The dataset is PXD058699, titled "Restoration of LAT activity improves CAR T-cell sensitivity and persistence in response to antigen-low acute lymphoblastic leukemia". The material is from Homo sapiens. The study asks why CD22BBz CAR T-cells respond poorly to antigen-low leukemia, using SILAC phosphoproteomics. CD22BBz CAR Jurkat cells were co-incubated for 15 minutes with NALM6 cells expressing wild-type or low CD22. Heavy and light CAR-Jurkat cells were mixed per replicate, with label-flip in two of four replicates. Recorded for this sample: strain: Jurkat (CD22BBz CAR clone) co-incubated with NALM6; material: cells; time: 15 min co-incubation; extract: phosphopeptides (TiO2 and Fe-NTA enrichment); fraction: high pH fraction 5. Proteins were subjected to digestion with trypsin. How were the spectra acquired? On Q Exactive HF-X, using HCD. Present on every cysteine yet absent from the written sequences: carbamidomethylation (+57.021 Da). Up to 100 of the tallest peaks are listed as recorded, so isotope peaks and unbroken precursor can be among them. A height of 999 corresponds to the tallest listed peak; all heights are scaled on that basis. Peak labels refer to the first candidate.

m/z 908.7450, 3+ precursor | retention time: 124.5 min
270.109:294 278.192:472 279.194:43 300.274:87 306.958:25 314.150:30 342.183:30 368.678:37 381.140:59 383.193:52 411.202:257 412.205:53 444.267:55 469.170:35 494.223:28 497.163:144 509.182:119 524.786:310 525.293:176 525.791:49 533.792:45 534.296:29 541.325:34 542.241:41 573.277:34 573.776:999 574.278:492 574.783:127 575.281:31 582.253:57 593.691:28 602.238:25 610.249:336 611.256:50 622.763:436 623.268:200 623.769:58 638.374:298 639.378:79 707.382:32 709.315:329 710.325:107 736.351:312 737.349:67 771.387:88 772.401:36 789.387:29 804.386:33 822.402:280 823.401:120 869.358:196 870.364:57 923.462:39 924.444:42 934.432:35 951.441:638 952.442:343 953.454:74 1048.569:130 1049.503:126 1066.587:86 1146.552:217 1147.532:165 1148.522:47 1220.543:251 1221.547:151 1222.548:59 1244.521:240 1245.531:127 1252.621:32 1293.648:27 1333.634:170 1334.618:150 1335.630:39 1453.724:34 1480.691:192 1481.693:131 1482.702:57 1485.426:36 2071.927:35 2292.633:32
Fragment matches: 278.192: y(2) +PR(+6.02), 542.241: y(4) +PS(+79.97), 736.351: y(6) +PP, 368.678: y(6)^2, 1244.521: y(10), 622.763: y(10)^2, 497.163: b(4), 610.249: b(5) +I, 709.315: b(6) +V, 822.402: b(7) +L, 951.441: b(8) +E, 1220.543: b(11) +PGD, 1333.634: b(12) +L, 1480.691: b(13) +F, 444.267: y(4)-H3PO4, 638.374: y(6)-H3PO4, 1146.552: y(10)-H3PO4, 573.776: y(10)-H3PO4^2, 804.386: b(7)-H2O, 469.170: a(4), 582.253: a(5), 270.109: internal PGD, 342.183: internal FPP, 383.193: internal PGDL, 509.182: internal PPFS(+79.97), 279.194: y(2) 13C, 574.278: y(10)-H3PO4^2 13C, 574.783: y(10)-H3PO4^2 13C2, 575.281: y(10)-H3PO4^2 13C3, 611.256: b(5) 13C, 623.268: y(10)^2 13C, 623.769: y(10)^2 13C2, 639.378: y(6)-H3PO4 13C, 710.325: b(6) 13C, 737.349: y(6) 13C, 823.401: b(7) 13C, 952.442: b(8) 13C, 1221.547: b(11) 13C, 1222.548: b(11) 13C2, 1245.531: y(10) 13C, 1481.693: b(13) 13C, 1482.702: b(13) 13C2
Call: DDEHIVLEPGDLFPPFS(+79.97)PPPS(+79.97)PR(+6.02) - almost certain, 99%
Modified residues: phosphorylation on S17, phosphorylation on S21 and a heavy SILAC label on R23
Monoisotopic mass: 2723.2017 Da
Explained intensity: 75%
Bond coverage: 11 of 22
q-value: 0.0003
Protein match: Transmembrane protein 94 (TMEM94, Q12767)
Taxon: Homo sapiens